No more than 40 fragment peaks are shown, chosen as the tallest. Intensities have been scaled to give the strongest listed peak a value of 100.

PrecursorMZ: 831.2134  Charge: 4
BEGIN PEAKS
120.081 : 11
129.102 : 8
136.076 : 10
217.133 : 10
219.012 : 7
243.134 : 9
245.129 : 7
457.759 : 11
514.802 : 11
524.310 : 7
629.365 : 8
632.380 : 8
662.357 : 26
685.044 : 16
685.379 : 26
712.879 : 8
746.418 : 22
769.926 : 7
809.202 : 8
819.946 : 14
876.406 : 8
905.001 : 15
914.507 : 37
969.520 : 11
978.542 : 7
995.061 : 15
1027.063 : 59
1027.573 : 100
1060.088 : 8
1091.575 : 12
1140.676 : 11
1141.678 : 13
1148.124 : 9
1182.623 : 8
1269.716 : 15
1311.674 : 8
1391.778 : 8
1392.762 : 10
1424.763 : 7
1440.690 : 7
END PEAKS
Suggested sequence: no peptide assigned
Observed mass: 3320.824 Da

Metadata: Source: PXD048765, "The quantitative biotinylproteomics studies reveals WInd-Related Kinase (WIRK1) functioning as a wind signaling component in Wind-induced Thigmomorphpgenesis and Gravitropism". Sample species: Arabidopsis thaliana. Sample details: material: aerial parts; treatment: wind 4 m/s for 5 min; genotype: MKK1-TurboID transgenic. For these measurements the instrument was Orbitrap Fusion Lumos.